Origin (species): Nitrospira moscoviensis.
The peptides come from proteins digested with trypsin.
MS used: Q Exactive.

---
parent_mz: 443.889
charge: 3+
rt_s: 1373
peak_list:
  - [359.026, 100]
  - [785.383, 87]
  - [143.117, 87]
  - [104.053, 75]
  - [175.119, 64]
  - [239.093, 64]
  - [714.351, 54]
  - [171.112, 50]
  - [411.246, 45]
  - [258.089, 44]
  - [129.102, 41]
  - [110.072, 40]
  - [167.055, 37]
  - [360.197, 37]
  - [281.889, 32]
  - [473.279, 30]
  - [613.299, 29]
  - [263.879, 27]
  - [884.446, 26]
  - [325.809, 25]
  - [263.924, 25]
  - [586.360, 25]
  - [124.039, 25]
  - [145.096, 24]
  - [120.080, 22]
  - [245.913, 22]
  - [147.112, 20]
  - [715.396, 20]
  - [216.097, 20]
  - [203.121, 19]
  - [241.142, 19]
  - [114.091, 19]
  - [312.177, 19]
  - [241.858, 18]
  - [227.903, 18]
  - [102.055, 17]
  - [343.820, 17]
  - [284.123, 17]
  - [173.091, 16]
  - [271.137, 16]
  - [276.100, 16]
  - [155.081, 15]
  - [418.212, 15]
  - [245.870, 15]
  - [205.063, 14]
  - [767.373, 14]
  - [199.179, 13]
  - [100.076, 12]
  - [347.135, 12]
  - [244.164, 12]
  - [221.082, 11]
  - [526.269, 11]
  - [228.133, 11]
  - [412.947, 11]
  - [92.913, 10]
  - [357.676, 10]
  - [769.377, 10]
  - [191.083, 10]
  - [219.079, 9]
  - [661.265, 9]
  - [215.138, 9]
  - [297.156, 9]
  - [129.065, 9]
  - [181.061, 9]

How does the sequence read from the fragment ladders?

The precursor has m/z 443.889 and charge 3+, which gives a neutral mass of 1328.645 Da.

We read the y series from the C-terminus, starting from water plus a proton (19.018):
y1 175.119: +156.101 = R
y2 312.177: +137.058 = H
y3 411.246: +99.069 = V
y4 526.269: +115.023 = D
y5 613.299: +87.030 = S
y6 714.351: +101.052 = T
y7 785.383: +71.032 = A
y8 884.446: +99.063 = V
The gap from the last y ion to the whole peptide (MH+) is 445.21, which corresponds to an open gap

b fragments, read from the N-terminus, starting with one proton (1.007):
b2 171.112: +170.105 = possibly A + V, or G + L/I (order not shown)
b3 228.133: +57.021 = G

Joining the ladders at b 228.133 and y 884.446: 218.08 = possibly A + M(+15.99), or M + S (order not shown)

These steps get as far as {170.105}G{218.08}VATSDVHR, leaving the gaps open.

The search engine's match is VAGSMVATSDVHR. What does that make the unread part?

The gap of 170.105 is VA, calculated 170.106.
The gap of 218.08 is SM, calculated 218.073.
Its calculated mass is 1328.651 Da, and the precursor gives 1328.645.

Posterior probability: 99%
What each peak is: 175.119 -> y1; 312.177 -> y2; 411.246 -> y3; 526.269 -> y4; 613.299 -> y5; 714.351 -> y6; 357.676 -> y6^2; 785.383 -> y7; 884.446 -> y8; 171.112 -> b2; 228.133 -> b3; 767.373 -> y7-18; 297.156 -> b4-18; 143.117 -> a2; 216.097 -> internal AGS; 258.089 -> internal GSM-18; 276.100 -> internal GSM; 347.135 -> internal AGSM; 104.053 -> immonium M; 110.072 -> immonium H